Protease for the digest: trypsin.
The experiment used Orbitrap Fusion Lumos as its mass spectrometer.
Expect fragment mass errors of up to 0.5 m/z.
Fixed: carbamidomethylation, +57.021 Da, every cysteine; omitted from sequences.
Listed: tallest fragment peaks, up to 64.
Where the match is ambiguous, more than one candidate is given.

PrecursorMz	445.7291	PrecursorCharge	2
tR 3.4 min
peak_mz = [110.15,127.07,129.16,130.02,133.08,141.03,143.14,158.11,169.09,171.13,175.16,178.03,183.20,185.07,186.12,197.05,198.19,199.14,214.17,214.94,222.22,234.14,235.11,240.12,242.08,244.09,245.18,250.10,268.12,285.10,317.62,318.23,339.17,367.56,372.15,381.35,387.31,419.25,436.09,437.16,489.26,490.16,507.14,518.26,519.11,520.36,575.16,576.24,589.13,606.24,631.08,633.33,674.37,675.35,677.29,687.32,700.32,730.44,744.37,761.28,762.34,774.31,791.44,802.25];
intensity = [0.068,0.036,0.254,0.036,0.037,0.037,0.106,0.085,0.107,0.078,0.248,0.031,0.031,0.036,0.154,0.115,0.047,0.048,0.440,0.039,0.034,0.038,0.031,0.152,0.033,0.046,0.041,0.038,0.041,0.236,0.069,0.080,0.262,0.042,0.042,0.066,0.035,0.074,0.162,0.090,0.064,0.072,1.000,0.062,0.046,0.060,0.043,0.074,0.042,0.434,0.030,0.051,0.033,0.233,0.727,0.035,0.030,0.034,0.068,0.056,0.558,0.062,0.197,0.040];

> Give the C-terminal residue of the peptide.
The residue is arginine (R).

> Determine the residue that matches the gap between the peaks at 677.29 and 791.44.
The gap is 114.15, which matches asparagine (N), residue mass 114.04.

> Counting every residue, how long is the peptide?
The peptide has 8 residues.

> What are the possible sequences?
VNAVATCR 0.99

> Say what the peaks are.
175.16 (y1) | 436.09 (y3) | 507.14 (y4) | 606.24 (y5) | 677.29 (y6) | 339.17 (y6^2) | 791.44 (y7) | 214.17 (b2) | 285.10 (b3) | 158.11 (y1-NH3) | 489.26 (y4-H2O) | 490.16 (y4-NH3) | 774.31 (y7-NH3) | 197.05 (b2-NH3) | 268.12 (b3-NH3) | 186.12 (a2)

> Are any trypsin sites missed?
None present.

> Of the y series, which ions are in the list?
y1, y3, y4, y5, y6 and y7.

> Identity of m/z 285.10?
m/z 285.10 is assigned as b3, that is, the first 3 residues (VNA), charge 1+.